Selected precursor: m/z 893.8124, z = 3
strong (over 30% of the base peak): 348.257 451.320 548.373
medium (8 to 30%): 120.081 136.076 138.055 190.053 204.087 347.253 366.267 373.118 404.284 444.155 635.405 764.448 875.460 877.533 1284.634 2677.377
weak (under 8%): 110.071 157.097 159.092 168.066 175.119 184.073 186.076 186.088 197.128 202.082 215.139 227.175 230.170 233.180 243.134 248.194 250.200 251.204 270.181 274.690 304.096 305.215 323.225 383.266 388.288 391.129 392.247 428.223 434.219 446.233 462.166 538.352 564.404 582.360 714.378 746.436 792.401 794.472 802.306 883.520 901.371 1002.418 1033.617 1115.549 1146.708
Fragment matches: y1 +K[TMTpro] at 451.320, y2 +P at 548.373, y2++ at 274.690, y3 +S at 635.405, y4 +E at 764.448, y5 +L at 877.533, y7 +GV at 1033.617, y8 +L at 1146.708, b1 +[Acetyl]-M[Oxidation] at 190.053, b2 +N at 304.096, b3 +S at 391.129, b4 +A at 462.166, y4-H2O at 746.436, b3-H2O at 373.118, b4-H2O at 444.155, b7-H2O at 802.306, b8-H2O at 901.371, b9-H2O at 1002.418, LGV internal at 270.181, LGVL internal at 383.266, imm. W at 159.092, tag ion at 305.215
Candidate peptides:
1) [Acetyl]-M[Oxidation]NSAEQTVTWLITLGVLESPK[TMTpro] (0.99)
PTMs: acetylation on the N-terminus, oxidation on M1 and a TMTpro tag on K21; Formula: C113[13C]7H196N26[15N]2O38S; Monoisotopic mass: 2678.4162 Da; Matched intensity: 37%; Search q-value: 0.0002; Protein: Rho guanine nucleotide exchange factor 7 (Arhgef7, A0A8I6AP31); Position in protein: 69-89; Neutral mass: 2678.415 Da

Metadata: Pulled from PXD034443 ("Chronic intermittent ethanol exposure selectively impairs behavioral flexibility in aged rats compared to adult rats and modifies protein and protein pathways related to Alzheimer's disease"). This one is from Rattus norvegicus. Sample conditions: material: hippocampus; time: aged (70 weeks old at start); tmt mix: ethanol gavage and water gavage rats; fraction: 9. Proteolysis was carried out with trypsin. Acquisition was done on Q Exactive HF.